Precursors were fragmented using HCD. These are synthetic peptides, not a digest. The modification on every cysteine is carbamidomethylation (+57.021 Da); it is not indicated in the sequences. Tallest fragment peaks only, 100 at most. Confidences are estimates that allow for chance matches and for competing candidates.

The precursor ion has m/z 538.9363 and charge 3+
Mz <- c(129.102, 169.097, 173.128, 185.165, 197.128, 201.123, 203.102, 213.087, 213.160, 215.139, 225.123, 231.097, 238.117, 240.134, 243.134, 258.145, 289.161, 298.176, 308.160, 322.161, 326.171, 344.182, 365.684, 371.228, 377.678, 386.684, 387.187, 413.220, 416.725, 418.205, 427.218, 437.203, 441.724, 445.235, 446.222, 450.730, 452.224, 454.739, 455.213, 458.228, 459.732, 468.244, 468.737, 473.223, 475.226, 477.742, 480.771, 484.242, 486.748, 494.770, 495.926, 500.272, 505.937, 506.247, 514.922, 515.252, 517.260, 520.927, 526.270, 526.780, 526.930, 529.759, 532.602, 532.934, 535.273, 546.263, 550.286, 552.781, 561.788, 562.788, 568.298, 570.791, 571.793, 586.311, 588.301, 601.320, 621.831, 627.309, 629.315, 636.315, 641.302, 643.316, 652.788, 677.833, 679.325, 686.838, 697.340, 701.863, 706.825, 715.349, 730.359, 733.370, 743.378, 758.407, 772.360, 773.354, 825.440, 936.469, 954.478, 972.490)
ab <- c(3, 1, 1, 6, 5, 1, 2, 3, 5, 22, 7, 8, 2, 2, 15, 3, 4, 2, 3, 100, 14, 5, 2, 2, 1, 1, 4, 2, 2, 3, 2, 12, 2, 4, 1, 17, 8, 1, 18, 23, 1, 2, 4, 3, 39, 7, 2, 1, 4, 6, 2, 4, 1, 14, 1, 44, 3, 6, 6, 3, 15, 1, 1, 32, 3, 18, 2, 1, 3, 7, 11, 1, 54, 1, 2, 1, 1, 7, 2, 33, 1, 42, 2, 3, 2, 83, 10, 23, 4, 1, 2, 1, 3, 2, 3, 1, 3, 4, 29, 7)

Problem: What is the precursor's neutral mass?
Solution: Subtract 1.00728 from the m/z and multiply the result by 3: 1613.787 Da.

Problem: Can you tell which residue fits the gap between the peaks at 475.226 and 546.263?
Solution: Peak-to-peak difference 71.037; matches alanine (A), residue mass 71.037.

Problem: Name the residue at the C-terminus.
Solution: Arginine [R].

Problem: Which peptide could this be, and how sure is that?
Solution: ELTELEKEPAGENR
Confidence in the match: 99%

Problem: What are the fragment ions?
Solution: 289.161 [y2]; 418.205 [y3]; 475.226 [y4]; 238.117 [y4²⁺]; 546.263 [y5]; 643.316 [y6]; 322.161 [y6²⁺]; 772.360 [y7]; 386.684 [y7²⁺]; 450.730 [y8²⁺]; 515.252 [y9²⁺]; 571.793 [y10²⁺]; 636.315 [y11²⁺]; 686.838 [y12²⁺]; 458.228 [y12³⁺]; 743.378 [y13²⁺]; 495.926 [y13³⁺]; 243.134 [b2]; 344.182 [b3]; 473.223 [b4]; 586.311 [b5]; 715.349 [b6]; 972.490 [b8]; 486.748 [b8²⁺]; 535.273 [b9²⁺]; 570.791 [b10²⁺]; 377.678 [y7-H2O²⁺]; 441.724 [y8-H2O²⁺]; 506.247 [y9-H2O²⁺]; 562.788 [y10-H2O²⁺]; 627.309 [y11-H2O²⁺]; 677.833 [y12-H2O²⁺]; 225.123 [b2-H2O]; 326.171 [b3-H2O]; 455.213 [b4-H2O]; 568.298 [b5-H2O]; 697.340 [b6-H2O]; 825.440 [b7-H2O]; 413.220 [b7-H2O²⁺]; 954.478 [b8-H2O]; 477.742 [b8-H2O²⁺]; 526.270 [b9-H2O²⁺]; 561.788 [b10-H2O²⁺]; 215.139 [a2]; 532.934 [prec-H2O³⁺]; 169.097 [internal PA]; 203.102 [internal TE-CO]; 213.087 [internal TE-H2O]; 231.097 [internal TE]; 240.134 [internal EK-H2O]; 258.145 [internal EK]; 371.228 [internal LEK]; 387.187 [internal EKE]; 484.242 [internal EKEP]; 500.272 [internal ELEK]